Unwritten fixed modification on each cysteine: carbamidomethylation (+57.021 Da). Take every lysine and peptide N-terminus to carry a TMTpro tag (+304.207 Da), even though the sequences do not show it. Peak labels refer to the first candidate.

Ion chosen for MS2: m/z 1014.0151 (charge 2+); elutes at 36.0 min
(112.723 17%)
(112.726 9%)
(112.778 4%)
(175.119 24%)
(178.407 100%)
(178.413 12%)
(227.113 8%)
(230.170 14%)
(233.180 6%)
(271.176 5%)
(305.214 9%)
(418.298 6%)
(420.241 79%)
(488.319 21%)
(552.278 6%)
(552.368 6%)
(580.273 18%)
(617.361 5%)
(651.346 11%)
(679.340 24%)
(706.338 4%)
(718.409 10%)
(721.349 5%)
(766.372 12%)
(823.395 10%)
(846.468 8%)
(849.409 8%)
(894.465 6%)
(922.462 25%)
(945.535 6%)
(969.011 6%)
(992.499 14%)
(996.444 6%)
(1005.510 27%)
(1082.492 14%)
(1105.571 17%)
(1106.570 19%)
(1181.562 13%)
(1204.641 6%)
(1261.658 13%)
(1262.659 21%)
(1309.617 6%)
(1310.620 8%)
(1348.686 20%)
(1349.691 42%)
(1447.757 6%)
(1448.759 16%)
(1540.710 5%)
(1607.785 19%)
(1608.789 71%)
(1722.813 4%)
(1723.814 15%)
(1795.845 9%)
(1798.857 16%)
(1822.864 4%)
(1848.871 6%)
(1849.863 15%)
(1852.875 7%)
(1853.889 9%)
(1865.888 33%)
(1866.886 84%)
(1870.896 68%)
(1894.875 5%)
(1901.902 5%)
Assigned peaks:
175.119  y1+ +R
488.319  y4+ +TVL
617.361  y5+ +E
718.409  y6+ +T
846.468  y7+ +Q
945.535  y8+ +V
1105.571  y9+ +C
1204.641  y10+ +V
1261.658  y11+ +G
1348.686  y12+ +S
1447.757  y13+ +V
1607.785  y14+ +C
420.241  b1+ +D
580.273  b2+ +C
679.340  b3+ +V
766.372  b4+ +S
823.395  b5+ +G
922.462  b6+ +V
1082.492  b7+ +C
1181.562  b8+ +V
1309.617  b9+ +Q
271.176  y2-NH3+
1722.813  b13-NH3+
552.278  a2+
651.346  a3+
894.465  a6+
1005.510  precursor-NH3++
305.214  intact tag
1106.570  y9+ iso1
1262.659  y11+ iso1
1310.620  b9+ iso1
Top hit: DCVSGVCVQTETVLR (very high, 99%)
Molecular formula: C77[13C]7H144N22[15N]2O29S2; Calculated monoisotopic mass: 2026.0148 Da; Precursor mass error: +0.4 ppm; Explained intensity: 43%; Cleavages seen: 12 of 14; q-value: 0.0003; Protein's organism: Homo sapiens; Measured neutral mass: 2026.016 Da; Residues whose order the peaks leave open: T12-L14

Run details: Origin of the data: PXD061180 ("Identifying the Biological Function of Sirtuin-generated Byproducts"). This one is from Homo sapiens. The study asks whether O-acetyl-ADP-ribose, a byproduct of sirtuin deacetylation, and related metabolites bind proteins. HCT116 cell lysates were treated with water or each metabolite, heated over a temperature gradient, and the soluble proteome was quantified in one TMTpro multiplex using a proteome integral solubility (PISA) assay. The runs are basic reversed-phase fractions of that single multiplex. Recorded for this sample: strain: HCT116; material: cell lysate; extract: soluble fraction after 48-58 °C heat gradient; multiplexed treatments: water control, O-acetyl-ADP-ribose, ADP-ribose, nicotinamide, NAD, AMP (1 mM each). The protein sample was treated with trypsin for digestion. Fragment spectra were generated by HCD and measured on Orbitrap Fusion Lumos.